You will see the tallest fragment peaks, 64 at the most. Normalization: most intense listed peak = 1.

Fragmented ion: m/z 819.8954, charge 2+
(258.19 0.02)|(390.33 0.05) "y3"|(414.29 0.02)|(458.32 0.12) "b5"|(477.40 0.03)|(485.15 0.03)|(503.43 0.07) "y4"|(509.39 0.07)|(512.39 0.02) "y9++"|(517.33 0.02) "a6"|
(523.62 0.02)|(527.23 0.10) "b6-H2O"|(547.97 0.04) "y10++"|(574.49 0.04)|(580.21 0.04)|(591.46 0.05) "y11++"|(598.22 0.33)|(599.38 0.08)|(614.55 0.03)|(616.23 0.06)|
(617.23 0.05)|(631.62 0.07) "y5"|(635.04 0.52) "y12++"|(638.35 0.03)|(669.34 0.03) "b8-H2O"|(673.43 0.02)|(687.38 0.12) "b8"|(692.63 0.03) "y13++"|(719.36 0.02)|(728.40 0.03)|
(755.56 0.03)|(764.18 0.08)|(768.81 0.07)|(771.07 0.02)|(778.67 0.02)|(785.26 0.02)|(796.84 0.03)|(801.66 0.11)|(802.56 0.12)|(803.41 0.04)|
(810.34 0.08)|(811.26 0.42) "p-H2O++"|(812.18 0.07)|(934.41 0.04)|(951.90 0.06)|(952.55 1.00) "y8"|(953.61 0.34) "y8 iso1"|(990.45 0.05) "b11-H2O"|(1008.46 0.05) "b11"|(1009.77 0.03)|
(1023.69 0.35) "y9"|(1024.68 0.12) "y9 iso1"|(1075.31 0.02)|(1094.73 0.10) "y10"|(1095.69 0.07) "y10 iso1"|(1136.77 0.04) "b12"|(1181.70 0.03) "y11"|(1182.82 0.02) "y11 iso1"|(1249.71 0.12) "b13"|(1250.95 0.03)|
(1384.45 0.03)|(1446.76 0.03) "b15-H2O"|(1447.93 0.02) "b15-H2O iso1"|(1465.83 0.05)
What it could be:
1) [+42.0106]-AAADSSAAPSHQLSQR (very high)
Mods: acetylation on the N-terminus | Formula: C66H107N23O26 | Explained intensity: 68% | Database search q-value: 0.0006

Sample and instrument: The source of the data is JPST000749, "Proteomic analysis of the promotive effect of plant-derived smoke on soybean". Protein extraction and digestion followed by LC-MS/MS on an LTQ Orbitrap. Recorded for this sample: organism: Glycine max (soybean). Proteins were cut into peptides with trypsin. Data acquired on LTQ Orbitrap. MS2 resolution: low (0.5 m/z tolerance).